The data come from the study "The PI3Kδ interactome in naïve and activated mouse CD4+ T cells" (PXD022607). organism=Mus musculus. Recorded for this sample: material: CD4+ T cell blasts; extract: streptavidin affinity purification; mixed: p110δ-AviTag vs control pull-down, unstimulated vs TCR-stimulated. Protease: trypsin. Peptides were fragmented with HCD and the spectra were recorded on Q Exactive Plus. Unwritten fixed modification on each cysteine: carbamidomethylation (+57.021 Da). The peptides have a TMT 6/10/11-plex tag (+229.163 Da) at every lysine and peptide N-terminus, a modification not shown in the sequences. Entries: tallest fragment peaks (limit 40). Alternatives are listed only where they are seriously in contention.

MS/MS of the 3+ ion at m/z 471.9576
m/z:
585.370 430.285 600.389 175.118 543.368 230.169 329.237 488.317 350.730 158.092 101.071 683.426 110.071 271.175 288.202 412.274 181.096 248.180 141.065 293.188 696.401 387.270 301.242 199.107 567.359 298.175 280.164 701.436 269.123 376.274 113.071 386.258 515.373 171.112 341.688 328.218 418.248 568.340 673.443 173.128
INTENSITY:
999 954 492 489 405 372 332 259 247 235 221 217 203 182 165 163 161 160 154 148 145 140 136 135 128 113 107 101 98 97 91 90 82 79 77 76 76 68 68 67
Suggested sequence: VTLGTQPTVLR 0.99
PTMs: only the fixed ones | Elemental formula: C60[13C]4H113N16[15N]O18 | Theoretical neutral mass: 1412.8554 Da | Explained intensity: 83% | Bonds covered: 10 of 10 | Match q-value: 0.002 | Protein: DNA damage-binding protein 1 (Ddb1, Q3U1J4) | Residues: 629-639 | Precursor neutral mass: 1412.851 Da | Residues the ladder does not order: none
Peak assignments:
175.118: y1+
288.202: y2+
387.270: y3+
488.317: y4+
585.370: y5+
293.188: y5++
329.237: b1+
430.285: b2+
543.368: b3+
600.389: b4+
701.436: b5+
158.092: y1-NH3+
271.175: y2-NH3+
567.359: y5-H2O+
568.340: y5-NH3+
696.401: y6-NH3+
412.274: b2-H2O+
683.426: b5-H2O+
301.242: a1+
515.373: a3+
673.443: a5+
171.112: internal-LG
181.096: internal-PT-H2O
199.107: internal-PT
280.164: internal-PTV-H2O
298.175: internal-PTV
101.071: imm. Q
230.169: tag ion